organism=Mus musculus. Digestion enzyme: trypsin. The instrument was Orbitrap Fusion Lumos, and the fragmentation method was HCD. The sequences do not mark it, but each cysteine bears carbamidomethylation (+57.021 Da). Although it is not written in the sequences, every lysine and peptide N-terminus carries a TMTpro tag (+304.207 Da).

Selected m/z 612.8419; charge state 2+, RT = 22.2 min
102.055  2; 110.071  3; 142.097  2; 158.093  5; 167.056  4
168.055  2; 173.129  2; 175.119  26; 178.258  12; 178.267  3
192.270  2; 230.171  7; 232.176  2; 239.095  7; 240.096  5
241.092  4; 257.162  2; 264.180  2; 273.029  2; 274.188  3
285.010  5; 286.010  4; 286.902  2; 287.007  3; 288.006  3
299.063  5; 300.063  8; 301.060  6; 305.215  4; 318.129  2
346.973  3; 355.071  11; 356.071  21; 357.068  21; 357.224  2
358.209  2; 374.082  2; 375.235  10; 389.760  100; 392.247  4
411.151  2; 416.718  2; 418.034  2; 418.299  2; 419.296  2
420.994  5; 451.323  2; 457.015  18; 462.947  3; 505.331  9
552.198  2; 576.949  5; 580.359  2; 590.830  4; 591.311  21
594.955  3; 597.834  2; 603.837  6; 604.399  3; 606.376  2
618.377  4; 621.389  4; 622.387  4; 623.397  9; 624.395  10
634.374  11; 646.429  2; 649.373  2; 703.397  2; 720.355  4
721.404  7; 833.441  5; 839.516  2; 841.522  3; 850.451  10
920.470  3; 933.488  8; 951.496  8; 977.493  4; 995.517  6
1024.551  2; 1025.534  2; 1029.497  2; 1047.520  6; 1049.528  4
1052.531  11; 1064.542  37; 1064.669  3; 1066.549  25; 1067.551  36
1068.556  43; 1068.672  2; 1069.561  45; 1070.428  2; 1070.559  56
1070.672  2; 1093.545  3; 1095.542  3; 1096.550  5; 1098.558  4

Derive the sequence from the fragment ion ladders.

Precursor m/z = 612.8419, charge = 2+, neutral mass = 1223.669 Da.

y series, read from the C-terminus, beginning at water plus a proton (19.018):
y1 175.119: +156.101 = R
y2 274.188: +99.069 = V
y3 375.235: +101.047 = T
y5 591.311: +216.076 = a gap that fits D + T, or E + S (order open)
y6 720.355: +129.044 = E
y7 833.441: +113.086 = L/I
Beyond the last y ion, up to the whole peptide (MH+): 391.24 = S with the terminal +304.21

b ions: N-terminus first, starting mass one proton (1.007):
b1 392.247: +391.240 = S with the terminal +304.21
b2 505.331: +113.084 = L/I
b3 634.374: +129.043 = E
b4 721.404: +87.030 = S
b5 850.451: +129.047 = E
b6 951.496: +101.045 = T
Taking water and the last b ion from MH+ leaves 255.17 = a gap that fits R + V (order open)

The peptide SIESETVR is the match, with a theoretical mass of 1223.668 Da. Caveat: nothing in these steps tells L from I.

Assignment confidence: 99%
Marked peaks: {"175.12": "y1+", "274.19": "y2+", "375.24": "y3+", "591.31": "y5+", "720.36": "y6+", "833.44": "y7+", "392.25": "b1+", "505.33": "b2+", "634.37": "b3+", "721.40": "b4+", "850.45": "b5+", "951.50": "b6+", "158.09": "y1-NH3+", "257.16": "y2-NH3+", "357.22": "y3-H2O+", "358.21": "y3-NH3+", "703.40": "b4-H2O+", "933.49": "b6-H2O+", "606.38": "a3+", "603.84": "parent-H2O++", "102.06": "E immonium", "305.22": "intact tag"}